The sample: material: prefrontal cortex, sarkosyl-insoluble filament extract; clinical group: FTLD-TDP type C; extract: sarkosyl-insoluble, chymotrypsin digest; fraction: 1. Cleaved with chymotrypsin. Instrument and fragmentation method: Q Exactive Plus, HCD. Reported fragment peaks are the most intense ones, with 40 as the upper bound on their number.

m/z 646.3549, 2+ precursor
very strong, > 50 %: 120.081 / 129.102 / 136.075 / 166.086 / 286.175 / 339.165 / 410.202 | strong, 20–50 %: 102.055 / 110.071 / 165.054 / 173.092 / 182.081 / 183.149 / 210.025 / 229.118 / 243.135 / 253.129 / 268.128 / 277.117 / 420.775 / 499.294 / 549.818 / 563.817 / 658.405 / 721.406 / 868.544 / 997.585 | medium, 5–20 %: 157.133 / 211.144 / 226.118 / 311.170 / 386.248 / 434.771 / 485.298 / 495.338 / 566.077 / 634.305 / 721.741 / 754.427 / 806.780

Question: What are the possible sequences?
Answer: {"PRLKYPLEEF": "99%"}

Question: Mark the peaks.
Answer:
- 166.086: y1
- 136.075: immonium Y
- 120.081: immonium F
- 277.117: y2-H2O
- 658.405: b5
- 499.294: b8²⁺
- 563.817: b9²⁺
- 997.585: b8
- 102.055: immonium E
- 868.544: b7
- 495.338: b4
- 634.305: y5
- 434.771: b7²⁺

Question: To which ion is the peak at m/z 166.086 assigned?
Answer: The ion observed at m/z 166.086 is y1. It represents the last residue (F), charge 1+.

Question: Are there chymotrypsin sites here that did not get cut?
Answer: 2, C-terminal to L3 and L7.

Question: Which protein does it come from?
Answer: 4-aminobutyrate aminotransferase, mitochondrial (ABAT, P80404), residues 249 to 258.

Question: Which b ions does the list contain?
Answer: b4, b5, b7, b8 and b9.